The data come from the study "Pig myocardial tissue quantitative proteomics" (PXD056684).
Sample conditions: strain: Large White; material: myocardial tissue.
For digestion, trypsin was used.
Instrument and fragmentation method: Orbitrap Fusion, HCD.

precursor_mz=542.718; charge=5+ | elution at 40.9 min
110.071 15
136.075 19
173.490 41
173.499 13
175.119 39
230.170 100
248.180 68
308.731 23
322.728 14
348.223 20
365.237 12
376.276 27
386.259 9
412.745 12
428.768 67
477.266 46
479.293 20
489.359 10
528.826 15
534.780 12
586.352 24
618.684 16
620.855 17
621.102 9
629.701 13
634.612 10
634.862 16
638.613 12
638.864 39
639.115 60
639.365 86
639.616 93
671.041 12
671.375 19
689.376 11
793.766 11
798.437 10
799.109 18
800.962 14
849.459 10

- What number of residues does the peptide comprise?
  15 residues long.

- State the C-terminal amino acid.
  R, arginine.

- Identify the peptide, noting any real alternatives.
  [TMT6plex]-GK[TMT6plex]PDTVVK[TMT6plex]EDEEYK[TMT6plex]R
How sure: confident, 99%

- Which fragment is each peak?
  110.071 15 unknown
136.075 19 imm(Y)
173.490 41 unknown
173.499 13 unknown
175.119 39 y1
230.170 100 cleaved tag
248.180 68 unknown
308.731 23 unknown
322.728 14 b2^2
348.223 20 y3^2
365.237 12 unknown
376.276 27 unknown
386.259 9 unknown
412.745 12 y4^2
428.768 67 b4^2
477.266 46 y5^2
479.293 20 b5^2
489.359 10 unknown
528.826 15 b6^2
534.780 12 y6^2
586.352 24 b10^3
618.684 16 y11^3
620.855 17 unknown
621.102 9 unknown
629.701 13 unknown
634.612 10 unknown
634.862 16 unknown
638.613 12 unknown
638.864 39 unknown
639.115 60 unknown
639.365 86 unknown
639.616 93 unknown
671.041 12 unknown
671.375 19 unknown
689.376 11 y13^3
793.766 11 unknown
798.437 10 unknown
799.109 18 unknown
800.962 14 unknown
849.459 10 unknown

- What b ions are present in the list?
  b2, b4, b5, b6 and b10.